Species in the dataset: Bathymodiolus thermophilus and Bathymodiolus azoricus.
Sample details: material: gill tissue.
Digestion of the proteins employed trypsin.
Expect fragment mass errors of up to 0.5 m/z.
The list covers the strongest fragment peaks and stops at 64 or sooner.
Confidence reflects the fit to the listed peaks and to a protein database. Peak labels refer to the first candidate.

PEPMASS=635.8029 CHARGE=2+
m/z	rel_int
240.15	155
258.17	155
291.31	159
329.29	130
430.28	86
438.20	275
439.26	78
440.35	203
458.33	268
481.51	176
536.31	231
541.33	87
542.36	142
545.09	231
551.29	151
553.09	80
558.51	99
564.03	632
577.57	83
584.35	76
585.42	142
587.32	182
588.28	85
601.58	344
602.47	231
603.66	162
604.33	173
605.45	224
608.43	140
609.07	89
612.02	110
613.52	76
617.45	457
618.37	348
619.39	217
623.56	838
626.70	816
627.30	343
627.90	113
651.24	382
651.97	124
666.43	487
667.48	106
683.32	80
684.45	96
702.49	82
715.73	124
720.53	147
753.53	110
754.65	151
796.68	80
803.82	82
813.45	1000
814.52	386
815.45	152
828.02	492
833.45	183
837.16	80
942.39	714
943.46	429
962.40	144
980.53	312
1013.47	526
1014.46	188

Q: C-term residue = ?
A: K, that is, lysine.

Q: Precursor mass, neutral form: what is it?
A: Mass (neutral) 1269.591 Da, computed as (m/z − 1.00728) × 2.

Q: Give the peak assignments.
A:
  291.31 y3
  438.20 y4
  551.29 y5
  666.43 y6
  813.45 y7
  942.39 y8
  1013.47 y9
  564.03 y10^2
  258.17 b3
  329.29 b4
  458.33 b5
  605.45 b6
  720.53 b7
  833.45 b8
  980.53 b9
  240.15 b3-18
  440.35 b5-18
  587.32 b6-18
  962.40 b9-18
  430.28 a5
  626.70 parent-18^2
  439.26 y4+i
  588.28 b6-18+i
  667.48 y6+i
  814.52 y7+i
  943.46 y8+i
  1014.46 y9+i

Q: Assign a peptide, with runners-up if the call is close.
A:
#1 GSIAEFDIM[Oxidation]SGK [high]

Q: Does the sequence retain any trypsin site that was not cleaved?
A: Zero missed sites.

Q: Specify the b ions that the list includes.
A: b3, b4, b5, b6, b7, b8 and b9.